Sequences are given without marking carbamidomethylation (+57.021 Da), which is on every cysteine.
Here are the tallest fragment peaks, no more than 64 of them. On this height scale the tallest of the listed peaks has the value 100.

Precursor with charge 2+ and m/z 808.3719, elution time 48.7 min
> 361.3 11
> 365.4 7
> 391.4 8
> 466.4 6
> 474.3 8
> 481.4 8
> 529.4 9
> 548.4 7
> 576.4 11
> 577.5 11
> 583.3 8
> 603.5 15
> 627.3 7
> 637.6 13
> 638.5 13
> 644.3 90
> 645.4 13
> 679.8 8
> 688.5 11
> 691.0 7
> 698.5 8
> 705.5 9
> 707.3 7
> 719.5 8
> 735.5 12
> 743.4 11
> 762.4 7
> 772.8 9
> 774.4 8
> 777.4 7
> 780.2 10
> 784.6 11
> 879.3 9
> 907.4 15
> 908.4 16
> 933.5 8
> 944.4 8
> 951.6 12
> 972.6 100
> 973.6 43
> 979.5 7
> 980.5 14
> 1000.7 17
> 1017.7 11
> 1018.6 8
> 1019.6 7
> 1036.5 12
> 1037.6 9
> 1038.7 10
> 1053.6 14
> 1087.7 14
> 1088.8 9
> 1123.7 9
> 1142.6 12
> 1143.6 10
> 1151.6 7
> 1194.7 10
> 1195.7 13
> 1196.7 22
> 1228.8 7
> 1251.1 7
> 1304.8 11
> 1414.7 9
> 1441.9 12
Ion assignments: 361.3 [y3] | 474.3 [y4] | 529.4 [b4] | 627.3 [b5-NH3] | 637.6 [y5] | 644.3 [b5] | 645.4 [b5 isotope] | 784.6 [y6] | 951.6 [a8] | 972.6 [y8] | 973.6 [y8 isotope] | 979.5 [b8] | 1087.7 [y9] | 1088.8 [y9 isotope] | 1142.6 [b9] | 1143.6 [b9 isotope] | 1441.9 [b12]
Leading candidate: [Formyl]-RQSEDSTFYLGER
ID confidence: low, 60%
Could also be: RQS[Formyl]EDSTFYLGER - very low, 15%; other - very low, 25%
Neutral mass: 1614.729 Da

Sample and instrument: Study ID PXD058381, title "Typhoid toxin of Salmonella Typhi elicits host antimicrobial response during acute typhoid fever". Sampled organism(s): Homo sapiens. The sample: material: blood plasma, immunodepleted of 14 abundant proteins. Digested with trypsin. Note that the data were acquired on LTQ Orbitrap Elite with CID fragmentation. MS2 resolution: low (0.5 m/z tolerance).